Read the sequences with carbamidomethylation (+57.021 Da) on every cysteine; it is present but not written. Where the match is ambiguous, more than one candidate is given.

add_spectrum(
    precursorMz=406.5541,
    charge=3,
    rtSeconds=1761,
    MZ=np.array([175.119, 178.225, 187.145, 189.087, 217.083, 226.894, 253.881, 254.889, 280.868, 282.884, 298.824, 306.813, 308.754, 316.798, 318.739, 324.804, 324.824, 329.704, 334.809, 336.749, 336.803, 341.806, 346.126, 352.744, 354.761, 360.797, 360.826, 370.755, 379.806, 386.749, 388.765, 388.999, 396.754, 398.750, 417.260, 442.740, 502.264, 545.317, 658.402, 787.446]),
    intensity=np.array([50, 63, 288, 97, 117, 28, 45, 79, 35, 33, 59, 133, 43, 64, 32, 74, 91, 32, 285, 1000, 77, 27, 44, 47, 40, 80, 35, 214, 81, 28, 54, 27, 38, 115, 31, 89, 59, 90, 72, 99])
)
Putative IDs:
1. TISEEIQNKR - almost certain
PTMs: none | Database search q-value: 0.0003 | From protein: Structural maintenance of chromosomes protein (PBANKA_0716000, A0A509AJX0) | Residues: 286-295 | Species: Plasmodium berghei | Measured neutral mass: 1216.640 Da
Identified fragments: {"y1": 175.119, "a2": 187.145, "y5++": 329.704, "y3": 417.260, "y8++": 502.264, "y4": 545.317, "y5": 658.402, "y6": 787.446}

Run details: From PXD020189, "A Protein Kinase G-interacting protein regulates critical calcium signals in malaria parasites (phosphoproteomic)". The analysed material came from Plasmodium berghei ANKA. The sample: strain: ANKA. Proteolytic enzyme: trypsin. Data acquired on Orbitrap Fusion Lumos.